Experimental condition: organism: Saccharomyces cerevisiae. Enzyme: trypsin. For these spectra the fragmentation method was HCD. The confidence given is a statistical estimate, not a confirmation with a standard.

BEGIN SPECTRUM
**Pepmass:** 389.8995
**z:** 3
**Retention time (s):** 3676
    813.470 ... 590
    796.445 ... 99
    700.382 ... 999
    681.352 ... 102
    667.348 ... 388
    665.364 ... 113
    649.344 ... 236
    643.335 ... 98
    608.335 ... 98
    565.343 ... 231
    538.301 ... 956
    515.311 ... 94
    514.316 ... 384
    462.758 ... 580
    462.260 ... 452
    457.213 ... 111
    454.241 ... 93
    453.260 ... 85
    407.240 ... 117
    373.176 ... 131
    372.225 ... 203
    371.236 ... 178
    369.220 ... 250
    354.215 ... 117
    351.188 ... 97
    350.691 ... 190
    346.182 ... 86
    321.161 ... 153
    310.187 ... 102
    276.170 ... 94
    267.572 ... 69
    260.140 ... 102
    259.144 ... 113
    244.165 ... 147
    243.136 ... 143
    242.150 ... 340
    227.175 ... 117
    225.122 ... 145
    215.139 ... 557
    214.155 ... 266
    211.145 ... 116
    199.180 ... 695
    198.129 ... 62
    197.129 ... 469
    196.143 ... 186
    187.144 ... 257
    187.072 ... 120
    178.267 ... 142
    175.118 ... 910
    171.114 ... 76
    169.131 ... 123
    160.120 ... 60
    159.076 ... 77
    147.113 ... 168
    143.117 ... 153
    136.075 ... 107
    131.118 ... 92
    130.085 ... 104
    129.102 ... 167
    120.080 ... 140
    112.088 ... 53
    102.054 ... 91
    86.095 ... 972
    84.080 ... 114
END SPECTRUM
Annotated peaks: 84.080 immonium K-NH3 | 86.095 immonium L/I | 102.054 immonium E | 112.088 immonium R-NH3 | 129.102 y1-H2O | 130.085 y1-NH3 | 147.113 y1 | 199.180 a2 | 227.175 b2 | 244.165 y2 | 350.691 y6 2+ | 407.240 y7 2+ | 457.213 internal GENR | 462.260 y8-H2O 2+ | 462.758 b8 2+ | 514.316 y4 | 700.382 y6 | 796.445 y7-NH3 | 813.470 y7
Proposed peptide: LLQLGENRPK
Reliability: 99%
Could also be: n/a
Theoretical neutral mass: 1166.6772 Da; Precursor mass error: -0.4 ppm; Backbone bonds with an ion: 6 of 9; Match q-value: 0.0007; Precursor neutral mass: 1166.677 Da; Residues whose order the peaks leave open: G5-E6, N7-R8